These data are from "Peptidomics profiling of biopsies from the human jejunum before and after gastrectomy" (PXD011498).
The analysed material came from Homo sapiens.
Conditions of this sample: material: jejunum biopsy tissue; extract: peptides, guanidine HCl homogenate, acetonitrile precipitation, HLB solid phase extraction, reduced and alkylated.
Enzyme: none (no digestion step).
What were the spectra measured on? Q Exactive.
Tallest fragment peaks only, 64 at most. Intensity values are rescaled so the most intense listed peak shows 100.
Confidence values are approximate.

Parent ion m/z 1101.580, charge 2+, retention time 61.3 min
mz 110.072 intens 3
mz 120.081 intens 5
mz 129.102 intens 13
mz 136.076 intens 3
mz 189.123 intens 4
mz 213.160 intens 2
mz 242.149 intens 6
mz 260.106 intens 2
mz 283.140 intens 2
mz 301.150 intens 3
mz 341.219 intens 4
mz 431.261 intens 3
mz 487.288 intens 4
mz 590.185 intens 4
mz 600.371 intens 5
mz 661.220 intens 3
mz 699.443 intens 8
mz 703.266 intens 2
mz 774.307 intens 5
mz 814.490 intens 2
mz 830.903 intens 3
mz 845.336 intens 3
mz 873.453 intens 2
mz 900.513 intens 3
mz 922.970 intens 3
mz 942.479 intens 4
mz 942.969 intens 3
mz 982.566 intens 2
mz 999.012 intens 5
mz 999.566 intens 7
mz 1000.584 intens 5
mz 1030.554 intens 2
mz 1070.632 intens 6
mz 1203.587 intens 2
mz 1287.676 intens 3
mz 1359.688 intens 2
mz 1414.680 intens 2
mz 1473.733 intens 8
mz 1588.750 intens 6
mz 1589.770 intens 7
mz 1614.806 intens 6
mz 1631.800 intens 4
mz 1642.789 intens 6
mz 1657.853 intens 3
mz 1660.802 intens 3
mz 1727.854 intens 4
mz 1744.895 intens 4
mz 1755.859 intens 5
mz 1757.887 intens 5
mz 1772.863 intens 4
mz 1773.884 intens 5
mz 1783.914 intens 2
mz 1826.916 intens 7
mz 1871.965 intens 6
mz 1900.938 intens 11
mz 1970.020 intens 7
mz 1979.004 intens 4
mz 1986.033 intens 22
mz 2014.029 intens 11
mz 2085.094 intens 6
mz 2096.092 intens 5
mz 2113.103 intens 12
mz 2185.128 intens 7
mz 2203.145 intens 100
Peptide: [Acetyl]-TSKKLVNSVAGC[Carbamidomethyl]ADDALAGLVA (confidence 99%)
Modifications: acetylation on the N-terminus and carbamidomethylation on C12
Elemental formula: C93H160N26O33S
Theoretical neutral mass: 2201.1362 Da
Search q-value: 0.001
Protein: Triokinase/FMN cyclase (TKFC, Q3LXA3)
Species: Homo sapiens
Measured neutral mass: 2201.145 Da
Residues the ladder does not order: T1-K4, N7-S8, G11-C12, A13-D14, A16-L17, A18-G19
Matched peaks:
189.123: y2
242.149: internal LAG
283.140: internal VNS-H2O
301.150: internal VNS
341.219: y4-H2O
487.288: b4
600.371: b5
699.443: b6
900.513: b8
982.566: b9-NH3
999.012: b20-NH3++
999.566: b9
1070.632: b10
1203.587: y13
1287.676: b12
1473.733: b14
1588.750: b15
1642.789: b16-NH3
1744.895: a17
1755.859: b17-NH3
1772.863: b17
1826.916: b18-NH3
1900.938: b19
1986.033: a20
2014.029: b20
2085.094: a21
2096.092: b21-NH3
2113.103: b21